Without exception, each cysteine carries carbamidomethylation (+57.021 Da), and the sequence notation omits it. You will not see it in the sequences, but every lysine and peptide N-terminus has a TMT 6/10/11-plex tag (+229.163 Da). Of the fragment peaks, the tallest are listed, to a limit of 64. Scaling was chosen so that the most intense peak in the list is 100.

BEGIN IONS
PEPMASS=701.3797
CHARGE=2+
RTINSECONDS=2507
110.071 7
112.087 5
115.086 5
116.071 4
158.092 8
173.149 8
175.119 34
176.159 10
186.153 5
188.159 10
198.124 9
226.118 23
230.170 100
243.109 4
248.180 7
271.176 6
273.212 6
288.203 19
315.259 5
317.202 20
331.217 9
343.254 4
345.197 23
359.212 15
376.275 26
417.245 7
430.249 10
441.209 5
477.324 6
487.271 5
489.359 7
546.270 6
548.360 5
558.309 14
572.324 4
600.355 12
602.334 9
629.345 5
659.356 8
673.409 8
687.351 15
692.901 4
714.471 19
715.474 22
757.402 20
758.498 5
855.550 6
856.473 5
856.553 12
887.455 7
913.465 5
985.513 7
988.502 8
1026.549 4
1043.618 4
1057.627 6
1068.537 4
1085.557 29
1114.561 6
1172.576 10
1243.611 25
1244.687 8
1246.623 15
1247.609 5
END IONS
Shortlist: {"SPTGGQVEELR": "99%"}
Precursor mass error: -1.0 ppm | Bonds covered: 10 of 10
Ions assigned:
230.170: intact tag
175.119: y1
1085.557: y10
317.202: b1
757.402: b6
288.203: y2
158.092: y1-NH3
988.502: y9
985.513: b8
417.245: y3
887.455: y8
1114.561: b9
271.176: y2-NH3
629.345: b5
856.473: b7
441.209: internal-PTGGQ
112.087: imm(R-NH3)
243.109: internal-GGQ
572.324: b4
1068.537: y10-NH3

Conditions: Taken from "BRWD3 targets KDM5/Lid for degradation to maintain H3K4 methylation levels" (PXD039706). Material from Drosophila melanogaster was analysed. Sample conditions: material: embryos; time: 18-24 h after egg laying; extract: anti-HA immunoprecipitation; mixed conditions: BRWD3-HA IP and Oregon-R control IP, 3 replicates each. Peptides were generated by digestion with trypsin. Setup: Orbitrap Fusion, HCD.